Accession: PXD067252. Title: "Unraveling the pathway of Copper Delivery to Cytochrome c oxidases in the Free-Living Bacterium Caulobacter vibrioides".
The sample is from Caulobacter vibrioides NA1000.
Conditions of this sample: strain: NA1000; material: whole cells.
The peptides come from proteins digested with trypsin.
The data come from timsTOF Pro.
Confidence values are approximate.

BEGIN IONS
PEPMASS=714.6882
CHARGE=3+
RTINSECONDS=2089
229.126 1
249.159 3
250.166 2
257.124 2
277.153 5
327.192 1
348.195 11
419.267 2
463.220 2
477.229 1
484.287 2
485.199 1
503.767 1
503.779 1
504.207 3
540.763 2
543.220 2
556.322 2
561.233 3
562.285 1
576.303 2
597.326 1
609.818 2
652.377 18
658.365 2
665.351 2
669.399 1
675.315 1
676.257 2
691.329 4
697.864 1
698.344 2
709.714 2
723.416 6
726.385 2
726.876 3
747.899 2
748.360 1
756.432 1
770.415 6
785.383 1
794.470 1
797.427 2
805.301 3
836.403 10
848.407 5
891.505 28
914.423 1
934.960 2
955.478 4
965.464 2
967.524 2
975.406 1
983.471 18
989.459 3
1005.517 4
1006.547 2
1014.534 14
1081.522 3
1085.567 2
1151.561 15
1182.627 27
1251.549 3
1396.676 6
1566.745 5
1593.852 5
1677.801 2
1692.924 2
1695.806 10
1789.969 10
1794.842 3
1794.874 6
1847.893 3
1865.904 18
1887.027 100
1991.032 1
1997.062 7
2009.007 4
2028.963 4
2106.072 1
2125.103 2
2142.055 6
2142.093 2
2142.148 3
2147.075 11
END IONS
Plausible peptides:
  LYAVEDGPSGFDPAAPAHISK, probability 99%
Modifications: none
Precursor error: -0.1 ppm
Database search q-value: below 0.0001
From protein: Molybdenum cofactor sulfurase related protein (CCNA_00915, A0A0H3C6N0)
Location: 37-57
Species: Caulobacter vibrioides
Residues the ladder does not order: P8-G10, P13-A14, P16-A17, H18-K21
Matched peaks:
y4: 484.287
y6: 652.377
y7: 723.416
y9: 891.505
y10: 1006.547
y10^2: 503.767
y14^2: 697.864
y16: 1566.745
y17: 1695.806
y17^2: 848.407
y18: 1794.874
y19: 1865.904
y20: 2028.963
b2: 277.153
b3: 348.195
b5: 576.303
b6: 691.329
b7: 748.360
b10: 989.459
b12: 1251.549
y17-H2O: 1677.801
y19-H2O: 1847.893
b9-H2O: 914.423
a2: 249.159
parent: 2142.055
internal-YAVE: 463.220
internal-PSGFD: 504.207
Probably co-isolated: AGQPPVVYLHGGPGGSAVGGLPR (3+), giving b3 257.124, y8 756.432, y17 1593.852, y18 1692.924, y19 1789.969, y20 1887.027